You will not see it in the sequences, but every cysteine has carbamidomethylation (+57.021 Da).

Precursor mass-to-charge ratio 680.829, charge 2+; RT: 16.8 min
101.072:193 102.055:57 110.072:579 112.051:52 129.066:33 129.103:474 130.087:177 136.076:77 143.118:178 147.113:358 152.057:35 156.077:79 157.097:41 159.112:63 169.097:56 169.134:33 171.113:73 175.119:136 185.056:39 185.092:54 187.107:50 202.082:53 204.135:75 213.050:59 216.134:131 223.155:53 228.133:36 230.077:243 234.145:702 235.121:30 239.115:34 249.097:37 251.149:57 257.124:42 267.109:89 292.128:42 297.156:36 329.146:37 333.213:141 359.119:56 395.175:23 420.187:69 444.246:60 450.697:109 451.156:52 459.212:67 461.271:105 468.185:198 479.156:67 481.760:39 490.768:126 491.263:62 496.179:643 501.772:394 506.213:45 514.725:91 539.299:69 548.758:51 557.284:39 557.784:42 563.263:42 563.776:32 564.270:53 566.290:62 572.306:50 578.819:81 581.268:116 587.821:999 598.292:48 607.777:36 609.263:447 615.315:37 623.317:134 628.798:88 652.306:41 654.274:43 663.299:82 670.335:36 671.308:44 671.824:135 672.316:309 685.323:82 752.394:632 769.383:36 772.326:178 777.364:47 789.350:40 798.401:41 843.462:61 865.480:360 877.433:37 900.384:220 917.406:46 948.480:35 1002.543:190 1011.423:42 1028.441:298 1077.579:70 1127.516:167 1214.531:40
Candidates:
1) DNEHIYQQVSK - 99%
Chemical formula: C58H89N17O21; Bonds covered: 10 of 10; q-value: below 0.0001; Protein's organism: Photorhabdus laumondii; Stretches of unproven order: none
Peak annotations: 101.072: imm. Q; 102.055: imm. E; 110.072: imm. H; 129.103: y1-H2O; 130.087: y1-NH3; 136.076: imm. Y; 147.113: y1; 159.112: internal VS-CO; 169.097: internal VS-H2O; 187.107: internal VS; 202.082: a2; 213.050: b2-NH3; 216.134: y2-H2O; 223.155: internal HI-CO; 228.133: internal QV; 230.077: b2; 234.145: y2; 239.115: internal EH-CO; 249.097: internal EH-H2O; 251.149: internal HI; 257.124: internal QQ; 267.109: internal EH; 292.128: internal YQ; 333.213: y3; 359.119: b3; 420.187: internal YQQ; 444.246: y4-NH3; 450.697: b7++; 461.271: y4; 468.185: a4; 479.156: b4-NH3; 496.179: b4; 501.772: y8++; 506.213: b8-NH3++; 514.725: b8++; 557.284: y9-H2O++; 557.784: y9-NH3++; 566.290: y9++; 572.306: y5-NH3; 581.268: a5; 607.777: b10++; 609.263: b5; 623.317: y10++; 671.824: p-H2O++; 672.316: p-NH3++; 752.394: y6; 772.326: b6; 865.480: y7; 900.384: b7; 1002.543: y8; 1011.423: b8-NH3; 1028.441: b8; 1127.516: b9

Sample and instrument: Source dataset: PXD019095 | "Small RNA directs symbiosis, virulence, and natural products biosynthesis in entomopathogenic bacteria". The biological source of the sample is Photorhabdus laumondii. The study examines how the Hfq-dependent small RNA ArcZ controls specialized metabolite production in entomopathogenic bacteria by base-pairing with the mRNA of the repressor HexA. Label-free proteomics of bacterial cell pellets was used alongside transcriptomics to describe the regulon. Protease used: trypsin. Source instrument: Q Exactive.